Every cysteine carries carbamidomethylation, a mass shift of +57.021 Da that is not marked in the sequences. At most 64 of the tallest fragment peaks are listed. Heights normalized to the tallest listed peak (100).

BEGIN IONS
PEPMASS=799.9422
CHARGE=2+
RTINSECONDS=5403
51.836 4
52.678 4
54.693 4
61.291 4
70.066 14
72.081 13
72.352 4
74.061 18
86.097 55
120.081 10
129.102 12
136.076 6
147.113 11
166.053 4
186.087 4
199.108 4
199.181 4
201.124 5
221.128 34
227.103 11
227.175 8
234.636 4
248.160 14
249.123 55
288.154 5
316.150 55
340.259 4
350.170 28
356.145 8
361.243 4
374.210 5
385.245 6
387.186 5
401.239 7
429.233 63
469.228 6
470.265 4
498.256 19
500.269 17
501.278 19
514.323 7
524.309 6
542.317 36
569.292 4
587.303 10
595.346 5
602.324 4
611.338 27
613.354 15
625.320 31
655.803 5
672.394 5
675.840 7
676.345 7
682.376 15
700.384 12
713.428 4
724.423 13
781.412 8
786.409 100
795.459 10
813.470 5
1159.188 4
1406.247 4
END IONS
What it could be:
* SDILIASLPSTPQTR (confidence 0.98)
Chemical formula: C69H119N19O24; Mass error: +1.4 ppm; Share of listed intensity explained: 54%; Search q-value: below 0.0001; Species: Cryptococcus neoformans; Neutral mass: 1597.870 Da; Order not fixed by the main ion series: S1-I3, P9-S10, P12-R15
Matched peaks: 70.07 -> immonium P, 74.06 -> immonium T, 86.10 -> immonium L/I, 199.11 -> int. TP, 199.18 -> int. IL-CO, 201.12 -> int. SL, 227.18 -> int. IL, 288.15 -> a3, 316.15 -> b3, 340.26 -> int. ILI, 385.25 -> int. LIAS, 401.24 -> a4, 429.23 -> b4, 501.28 -> y4, 514.32 -> a5, 524.31 -> b5-H2O, 542.32 -> b5, 595.35 -> b6-H2O, 602.32 -> y5, 613.35 -> b6, 672.39 -> a7, 682.38 -> b7-H2O, 700.38 -> b7, 786.41 -> y7, 795.46 -> b8-H2O, 813.47 -> b8

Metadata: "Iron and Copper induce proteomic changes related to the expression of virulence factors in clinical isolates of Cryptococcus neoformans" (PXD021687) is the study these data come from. Source species: Cryptococcus neoformans VNI. Experimental condition: strain: clinical isolate 2807 (VNI); material: cytoplasmic protein extract of yeast cells; medium: minimal medium. Digested with trypsin. Analysis was carried out on Q Exactive HF.